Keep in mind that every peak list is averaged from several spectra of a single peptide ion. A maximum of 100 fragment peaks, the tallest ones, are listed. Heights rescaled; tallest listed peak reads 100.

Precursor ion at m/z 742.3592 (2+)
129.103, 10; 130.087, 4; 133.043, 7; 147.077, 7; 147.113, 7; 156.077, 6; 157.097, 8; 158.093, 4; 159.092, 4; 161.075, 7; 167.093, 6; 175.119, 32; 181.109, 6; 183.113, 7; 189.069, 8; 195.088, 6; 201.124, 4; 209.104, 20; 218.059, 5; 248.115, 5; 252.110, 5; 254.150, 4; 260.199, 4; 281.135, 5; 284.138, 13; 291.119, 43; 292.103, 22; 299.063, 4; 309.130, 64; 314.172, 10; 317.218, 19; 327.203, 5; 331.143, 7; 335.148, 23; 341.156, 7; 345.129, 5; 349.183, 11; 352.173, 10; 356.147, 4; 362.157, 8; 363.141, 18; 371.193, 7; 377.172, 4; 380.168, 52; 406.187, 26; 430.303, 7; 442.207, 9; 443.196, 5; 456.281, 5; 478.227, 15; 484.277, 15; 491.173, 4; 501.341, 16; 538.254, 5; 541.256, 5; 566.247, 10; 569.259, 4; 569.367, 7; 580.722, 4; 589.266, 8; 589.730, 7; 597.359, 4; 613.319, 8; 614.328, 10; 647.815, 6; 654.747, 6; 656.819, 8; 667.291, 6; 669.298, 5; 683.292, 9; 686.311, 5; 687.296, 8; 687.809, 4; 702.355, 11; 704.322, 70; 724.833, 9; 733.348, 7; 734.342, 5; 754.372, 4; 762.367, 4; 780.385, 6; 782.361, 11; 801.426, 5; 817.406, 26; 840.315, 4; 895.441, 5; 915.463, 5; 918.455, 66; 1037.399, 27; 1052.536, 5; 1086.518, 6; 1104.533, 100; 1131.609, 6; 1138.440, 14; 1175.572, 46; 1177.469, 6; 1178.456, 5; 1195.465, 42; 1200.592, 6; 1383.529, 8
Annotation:
* 147.077 = y1
* 284.138 = y2
* 341.156 = y3
* 442.207 = y4
* 589.266 = y5
* 702.355 = y6
* 801.426 = y7
* 915.463 = y8
* 1052.536 = y9
* 201.124 = b2
* 569.259 = b5
* 683.292 = b6
* 782.361 = b7
* 895.441 = b8
* 1200.592 = b11
* 183.113 = b2-H2O
* 254.150 = b3-H2O
* 541.256 = a5
* 754.372 = a7
* 733.348 = precursor-H2O++
* 133.043 = C(cam) immonium
Candidates, best first:
* LSAC[Carbamidomethyl]HNVLFTGHQ: 90%
Mods: carbamidomethylation on C4
Source protein: D-lactate dehydrogenase (ldhA, P52643)
Protein positions: 284-296
Residues the ladder does not order: L1-S2, A3-C4

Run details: The origin of the sample is Escherichia coli. Fragmentation method: HCD.